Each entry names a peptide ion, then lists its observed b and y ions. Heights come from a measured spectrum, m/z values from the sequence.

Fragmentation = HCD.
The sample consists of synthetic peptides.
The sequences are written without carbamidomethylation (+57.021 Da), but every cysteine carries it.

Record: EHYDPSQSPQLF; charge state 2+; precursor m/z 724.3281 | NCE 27
[
166.086  30 (y1)
267.109  10 (b2)
279.170  33 (y2)
430.172  9 (b3)
472.691  7 (b8++)
504.282  45 (y4)
545.199  30 (b4)
585.247  21 (b10++)
591.314  20 (y5)
641.789  34 (b11++)
729.284  6 (b6)
857.342  49 (b7)
903.457  6 (y8)
944.374  100 (b8)
1018.484  6 (y9)
1169.486  81 (b10)
1282.570  7 (b11)
]

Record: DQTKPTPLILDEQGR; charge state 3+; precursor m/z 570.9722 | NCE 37
[
175.119  10 (y1)
232.140  8 (y2)
244.093  25 (b2)
285.648  1 (b5++)
336.172  1 (b6++)
345.140  9 (b3)
359.180  2 (y6++)
360.199  25 (y3)
384.698  7 (b7++)
441.240  2 (b8++)
473.235  3 (b4)
489.242  60 (y4)
520.790  1 (y9++)
570.288  5 (b5)
604.269  100 (y5)
671.336  14 (b6)
717.353  100 (y6)
740.388  1 (b13++)
830.437  37 (y7)
881.473  31 (b8)
943.521  6 (y8)
994.557  8 (b9)
1040.573  4 (y9)
1238.674  2 (y11)
]

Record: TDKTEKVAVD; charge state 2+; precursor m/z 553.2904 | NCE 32
[
134.045  18 (y1)
217.082  49 (b2)
233.113  87 (y2)
304.150  12 (y3)
345.177  15 (b3)
352.185  11 (b6++)
401.719  27 (b7++)
437.237  89 (b8++)
445.253  95 (y8++)
446.225  34 (b4)
486.772  44 (b9++)
502.767  29 (y9++)
531.314  22 (y5)
575.267  41 (b5)
660.356  39 (y6)
703.362  31 (b6)
761.404  88 (y7)
802.430  43 (b7)
873.468  100 (b8)
889.499  35 (y8)
]

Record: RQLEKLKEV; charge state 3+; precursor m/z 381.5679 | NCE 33
[
118.086  41 (y1)
285.167  100 (b2)
375.224  27 (y3)
384.740  15 (b6++)
398.251  76 (b3)
448.787  23 (b7++)
488.308  8 (y4)
513.309  8 (b8++)
527.294  63 (b4)
616.403  9 (y5)
655.389  59 (b5)
768.473  33 (b6)
]

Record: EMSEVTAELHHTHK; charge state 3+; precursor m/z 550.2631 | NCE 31
[
147.113  100 (y1)
261.090  6 (b2)
284.172  5 (y2)
385.219  7 (y3)
486.754  33 (y8++)
522.278  34 (y4)
537.278  83 (y9++)
586.812  74 (y10++)
651.333  28 (y11++)
659.337  27 (y5)
694.849  65 (y12++)
760.370  16 (y13++)
772.421  20 (y6)
901.464  25 (y7)
972.501  38 (y8)
1073.549  16 (y9)
]

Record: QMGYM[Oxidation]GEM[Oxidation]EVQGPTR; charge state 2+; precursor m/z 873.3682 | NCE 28
[
175.119  6 (y1)
260.106  23 (b2)
317.128  9 (b3)
373.219  20 (y3)
430.241  100 (y4)
480.191  6 (b4)
558.299  68 (y5)
627.227  7 (b5)
633.776  18 (y11++)
657.368  28 (y6)
715.308  7 (y12++)
743.819  22 (y13++)
786.410  20 (y7)
809.339  9 (y14++)
933.446  38 (y8)
1062.488  6 (y9)
1119.510  87 (y10)
1266.545  25 (y11)
1316.496  6 (b11)
1486.630  22 (y13)
]

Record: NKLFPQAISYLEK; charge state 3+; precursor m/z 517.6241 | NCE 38
[
147.113  23 (y1)
243.145  20 (b2)
276.155  32 (y2)
300.679  7 (b5++)
356.229  24 (b3)
364.708  7 (b6++)
389.239  39 (y3)
400.227  3 (b7++)
503.298  100 (b4)
524.787  3 (y9++)
552.303  22 (y4)
600.350  13 (b5)
639.335  69 (y5)
728.409  13 (b6)
752.419  29 (y6)
799.446  9 (b7)
823.456  30 (y7)
951.515  4 (y8)
1048.567  2 (y9)
]

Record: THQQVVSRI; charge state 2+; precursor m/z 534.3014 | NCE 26
[
239.114  80 (b2)
367.172  13 (b3)
375.235  6 (y3)
468.754  17 (b8++)
474.303  11 (y4)
483.778  35 (y8++)
495.231  8 (b4)
573.372  11 (y5)
594.299  9 (b5)
701.430  34 (y6)
829.489  100 (y7)
]

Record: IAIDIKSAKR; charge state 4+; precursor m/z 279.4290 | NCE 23
[
175.119  4 (y1)
185.128  14 (b2)
231.145  3 (y4++)
234.826  29 (y6+++)
295.193  29 (y5++)
303.214  1 (y2)
310.863  6 (y8+++)
334.542  11 (y9+++)
351.735  25 (y6++)
374.251  3 (y3)
409.248  100 (y7++)
413.239  2 (b4)
461.283  21 (y4)
465.790  20 (y8++)
589.378  13 (y5)
817.489  1 (y7)
]

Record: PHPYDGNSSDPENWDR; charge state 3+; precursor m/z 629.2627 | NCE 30
[
175.119  12 (y1)
235.119  37 (b2)
290.146  5 (y2)
391.167  10 (b7++)
408.685  67 (y6++)
434.683  8 (b8++)
466.199  5 (y7++)
476.225  8 (y3)
495.235  4 (b4)
535.712  6 (b10++)
590.268  27 (y4)
610.252  7 (y10++)
610.262  7 (b5)
667.283  6 (b6)
719.311  15 (y5)
781.326  17 (b7)
816.363  100 (y6)
826.335  2 (y14++)
868.358  5 (b8)
931.390  16 (y7)
955.390  2 (b9)
1018.422  7 (y8)
1070.417  21 (b10)
1105.454  2 (y9)
]